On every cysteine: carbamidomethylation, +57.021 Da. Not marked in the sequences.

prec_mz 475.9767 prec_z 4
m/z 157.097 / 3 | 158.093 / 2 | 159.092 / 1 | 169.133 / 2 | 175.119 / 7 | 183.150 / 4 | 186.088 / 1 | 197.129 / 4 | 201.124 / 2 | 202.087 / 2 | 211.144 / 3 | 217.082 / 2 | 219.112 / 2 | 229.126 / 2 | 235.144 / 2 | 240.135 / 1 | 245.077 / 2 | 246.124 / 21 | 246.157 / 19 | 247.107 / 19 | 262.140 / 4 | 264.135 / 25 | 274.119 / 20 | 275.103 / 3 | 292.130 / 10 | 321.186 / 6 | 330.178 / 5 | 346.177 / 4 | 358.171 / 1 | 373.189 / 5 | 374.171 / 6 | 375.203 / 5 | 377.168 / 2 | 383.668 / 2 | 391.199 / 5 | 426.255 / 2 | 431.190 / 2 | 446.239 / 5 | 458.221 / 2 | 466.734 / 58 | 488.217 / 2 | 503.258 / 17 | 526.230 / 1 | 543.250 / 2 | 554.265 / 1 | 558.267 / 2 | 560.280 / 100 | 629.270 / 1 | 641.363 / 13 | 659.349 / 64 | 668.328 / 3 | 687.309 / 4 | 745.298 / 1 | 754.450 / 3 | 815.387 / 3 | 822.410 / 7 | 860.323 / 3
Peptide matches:
1. LDEEKNEDIFYKDDK (0.90)
Modified residues: none; Monoisotopic mass: 1899.8738 Da; Precursor error: +2.0 ppm; Bonds covered: 5 of 14; Measured neutral mass: 1899.878 Da; Residues whose order the peaks leave open: L1-D2, E3-I9, Y11-K12, D14-K15
Fragment assignments:
y(2)	262.140
y(3)	377.168
y(5)	668.328
y(6)	815.387
y(13)+++	558.267
a(2)	201.124

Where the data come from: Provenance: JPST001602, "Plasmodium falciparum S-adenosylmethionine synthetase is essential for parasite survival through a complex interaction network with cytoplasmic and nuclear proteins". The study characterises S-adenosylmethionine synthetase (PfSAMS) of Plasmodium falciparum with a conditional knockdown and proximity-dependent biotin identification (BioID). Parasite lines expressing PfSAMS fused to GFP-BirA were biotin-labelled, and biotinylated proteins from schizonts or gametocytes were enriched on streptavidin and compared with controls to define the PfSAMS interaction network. Experimental condition: organism: Plasmodium falciparum; strain: NF54; extract: streptavidin pull-down of biotinylated proteins; method: nanoLC-MS/MS Orbitrap Exploris 480 DDA positive mode. The digesting enzyme was trypsin. Fragmentation by HCD.